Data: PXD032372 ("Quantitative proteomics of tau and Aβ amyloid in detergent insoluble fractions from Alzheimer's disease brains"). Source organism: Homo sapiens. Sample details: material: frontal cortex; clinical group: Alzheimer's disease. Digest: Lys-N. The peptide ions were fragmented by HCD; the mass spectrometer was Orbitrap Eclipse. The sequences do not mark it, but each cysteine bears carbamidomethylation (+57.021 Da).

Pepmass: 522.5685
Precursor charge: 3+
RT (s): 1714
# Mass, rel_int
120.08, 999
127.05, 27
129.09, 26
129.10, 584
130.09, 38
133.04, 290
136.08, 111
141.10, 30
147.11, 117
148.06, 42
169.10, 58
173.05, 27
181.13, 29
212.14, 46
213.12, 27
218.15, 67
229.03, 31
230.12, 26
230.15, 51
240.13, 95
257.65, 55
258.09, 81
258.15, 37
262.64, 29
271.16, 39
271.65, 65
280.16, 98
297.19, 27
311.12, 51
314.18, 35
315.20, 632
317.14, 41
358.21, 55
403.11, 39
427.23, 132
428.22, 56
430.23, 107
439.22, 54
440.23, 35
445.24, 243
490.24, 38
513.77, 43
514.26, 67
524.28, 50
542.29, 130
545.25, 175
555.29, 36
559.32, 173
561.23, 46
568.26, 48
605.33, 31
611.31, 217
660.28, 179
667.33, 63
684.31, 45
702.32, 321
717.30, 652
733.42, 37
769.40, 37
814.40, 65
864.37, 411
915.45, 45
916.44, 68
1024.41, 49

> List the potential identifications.
#1 KTQSPCFGDDDPAK (secure)

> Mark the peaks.
Imm-F = 120.08; y1-H2O = 129.10; y1-NH3 = 130.09; Imm-C(cam) = 133.04; int. PA-CO = 141.10; y1 = 147.11; int. PA = 169.10; int. GD = 173.05; b2-H2O = 212.14; b2-NH3 = 213.12; y2 = 218.15; b2 = 230.15; int. PC = 258.09; b5-H2O 2+ = 262.64; b5 2+ = 271.65; y3-H2O = 297.19; y3 = 315.20; b3 = 358.21; int. GDDD = 403.11; b4-H2O = 427.23; b4-NH3 = 428.22; y4 = 430.23; b4 = 445.24; b5-H2O = 524.28; b5 = 542.29; y5 = 545.25; y10 2+ = 561.23; y6 = 660.28; b6-H2O = 684.31; b6 = 702.32; y7 = 717.30; y8 = 864.37; y9 = 1024.41

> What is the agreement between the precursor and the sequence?
We calculate m/z 522.5682, so the error is +0.6 ppm.

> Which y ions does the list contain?
y1, y2, y3, y4, y5, y6, y7, y8, y9 and y10.